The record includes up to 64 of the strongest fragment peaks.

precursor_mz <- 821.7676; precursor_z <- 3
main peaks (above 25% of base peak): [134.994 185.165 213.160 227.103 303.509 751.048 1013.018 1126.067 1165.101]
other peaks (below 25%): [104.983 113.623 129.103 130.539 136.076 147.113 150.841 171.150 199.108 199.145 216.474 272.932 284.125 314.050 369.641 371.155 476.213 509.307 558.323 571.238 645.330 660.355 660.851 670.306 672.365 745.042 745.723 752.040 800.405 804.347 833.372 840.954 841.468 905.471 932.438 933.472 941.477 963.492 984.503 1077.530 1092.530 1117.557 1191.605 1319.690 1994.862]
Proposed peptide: IVPEGSAEVYVKVEYQNPGASVK
Confidence in the match: 99%
Formula: C111H175N27O36
Calculated monoisotopic mass: 2462.2693 Da
Precursor error: +4.7 ppm
Intensity explained: 58%
Bond coverage: 13 of 22
Ions assigned:
| m/z | ion |
|---|---|
| 751.048 | y21³⁺ |
| 185.165 | a2 |
| 1126.067 | y21²⁺ |
| 213.160 | b2 |
| 1013.018 | y19²⁺ |
| 129.103 | y1-H2O |
| 558.323 | y6 |
| 1077.530 | y20²⁺ |
| 1092.530 | y10 |
| 136.076 | imm(Y) |
| 1191.605 | y11 |
| 963.492 | y9 |
| 672.365 | y7 |
| 660.851 | y12²⁺ iso1 |
| 660.355 | y12²⁺ |
| 371.155 | int PEGS |
| 1319.690 | y12 |
| 984.503 | y18²⁺ |
| 905.471 | y16²⁺ |
| 284.125 | int PEG |
| 1117.557 | y21-NH3²⁺ |
| 147.113 | y1 |
| 840.954 | y15²⁺ |
| 571.238 | int PEGSAE |

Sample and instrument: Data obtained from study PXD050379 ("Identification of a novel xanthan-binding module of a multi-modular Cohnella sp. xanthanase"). The sample was prepared from Cohnella sp. A xanthan-degrading Cohnella sp. isolate from spoiled food thickener was grown on LB, glucose mineral medium or xanthan mineral medium. Culture supernatant secretomes (three biological replicates per medium) were compared by label-free proteomics to find xanthan-induced enzymes, leading to the xanthanase CspXan9 and its novel CBM66 xanthan-binding module. Conditions of this sample: strain: 56 VKM B-36720; genome: JAZDQE000000000; material: culture supernatant (secretome); extract: in-gel tryptic digest. Proteolysis was carried out with trypsin. Spectra were acquired by HCD fragmentation; the instrument was Q Exactive HF.